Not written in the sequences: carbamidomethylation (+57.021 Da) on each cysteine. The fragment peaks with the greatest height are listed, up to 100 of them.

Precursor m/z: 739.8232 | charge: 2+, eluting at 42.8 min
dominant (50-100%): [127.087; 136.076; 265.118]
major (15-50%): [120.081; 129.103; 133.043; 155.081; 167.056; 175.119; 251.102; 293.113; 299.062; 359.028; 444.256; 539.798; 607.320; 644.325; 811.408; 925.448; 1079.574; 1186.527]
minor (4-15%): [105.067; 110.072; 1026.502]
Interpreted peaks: y1 at 175.12; y4 at 444.26; y5 at 607.32; y7 at 811.41; y8 at 925.45; y9 at 1026.50; y10 at 1186.53; b2 at 293.11; a2 at 265.12; immonium F at 120.08; immonium C(cam) at 133.04; immonium Y at 136.08
First choice: YECTNGFYPATR
Certainty: 0.99
Calculated mass: 1477.6296 Da | Bond coverage: 7 of 11 | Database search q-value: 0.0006 | Taxon: Equus caballus | Order taken from the database: Y1-E2, G6-F7, P9-T11

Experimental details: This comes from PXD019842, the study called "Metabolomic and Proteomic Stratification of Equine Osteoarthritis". Sampled organism(s): Equus caballus. Peptides were produced with trypsin as the protease. Data were collected on Q Exactive.